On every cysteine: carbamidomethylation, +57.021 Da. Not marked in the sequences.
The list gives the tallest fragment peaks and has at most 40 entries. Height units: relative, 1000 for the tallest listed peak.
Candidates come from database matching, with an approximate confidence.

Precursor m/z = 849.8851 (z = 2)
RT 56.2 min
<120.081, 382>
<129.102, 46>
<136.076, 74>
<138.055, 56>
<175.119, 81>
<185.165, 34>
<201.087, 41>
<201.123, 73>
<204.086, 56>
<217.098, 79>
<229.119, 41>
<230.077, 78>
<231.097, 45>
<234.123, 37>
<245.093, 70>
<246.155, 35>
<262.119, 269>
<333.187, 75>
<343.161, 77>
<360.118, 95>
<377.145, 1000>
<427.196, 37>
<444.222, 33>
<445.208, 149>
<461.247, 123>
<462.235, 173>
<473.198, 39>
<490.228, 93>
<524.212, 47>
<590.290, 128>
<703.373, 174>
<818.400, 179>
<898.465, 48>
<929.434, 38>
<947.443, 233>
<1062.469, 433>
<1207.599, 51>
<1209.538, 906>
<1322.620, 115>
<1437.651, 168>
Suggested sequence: FNDIFDEDLEQSAR [0.99]
Elemental formula: C73H107N19O28
Calculated mass: 1697.7533 Da
Matched intensity: 87%
Bond coverage: 12 of 13
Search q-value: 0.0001
Precursor neutral mass: 1697.756 Da
Order taken from the database: F1-N2
What each peak is: 175.119 = y1; 246.155 = y2; 333.187 = y3; 461.247 = y4; 590.290 = y5; 703.373 = y6; 818.400 = y7; 947.443 = y8; 1062.469 = y9; 1209.538 = y10; 1322.620 = y11; 1437.651 = y12; 262.119 = b2; 377.145 = b3; 490.228 = b4; 444.222 = y4-NH3; 929.434 = y8-H2O; 245.093 = b2-NH3; 360.118 = b3-NH3; 473.198 = b4-NH3; 234.123 = a2; 462.235 = a4; 201.123 = internal-DI-CO; 229.119 = internal-DI; 230.077 = internal-ND; 343.161 = internal-NDI; 120.081 = F immonium

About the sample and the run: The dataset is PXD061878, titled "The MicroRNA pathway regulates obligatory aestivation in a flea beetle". Species of origin: Psylliodes chrysocephalus. Conditions of this sample: material: whole body, adult females (pool of 4). Peptides were generated by digestion with trypsin. The fragmentation method was HCD, and the measurements were made on Q Exactive.